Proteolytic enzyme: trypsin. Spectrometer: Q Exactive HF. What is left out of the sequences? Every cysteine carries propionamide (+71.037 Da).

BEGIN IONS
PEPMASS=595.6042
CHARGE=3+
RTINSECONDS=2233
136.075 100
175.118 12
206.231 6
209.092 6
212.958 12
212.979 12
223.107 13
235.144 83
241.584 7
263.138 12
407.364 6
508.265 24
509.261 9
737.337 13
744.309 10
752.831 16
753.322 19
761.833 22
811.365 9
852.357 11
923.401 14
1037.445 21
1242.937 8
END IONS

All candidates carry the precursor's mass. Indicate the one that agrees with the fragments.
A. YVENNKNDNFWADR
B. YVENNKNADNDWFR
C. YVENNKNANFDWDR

It's B: YVENNKNADNDWFR. Matches (b and y ions) = 6 for A, 9 for B and 7 for C.

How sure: very strong, 99%
Peak labels: imm(Y) 136.08, y1 175.12, a2 235.14, b2 263.14, y3 508.27, y5 737.34, y12-H2O 2+ 752.83, y12-NH3 2+ 753.32, y12 2+ 761.83, y13 2+ 811.37, y6 852.36, y7 923.40, y8 1037.45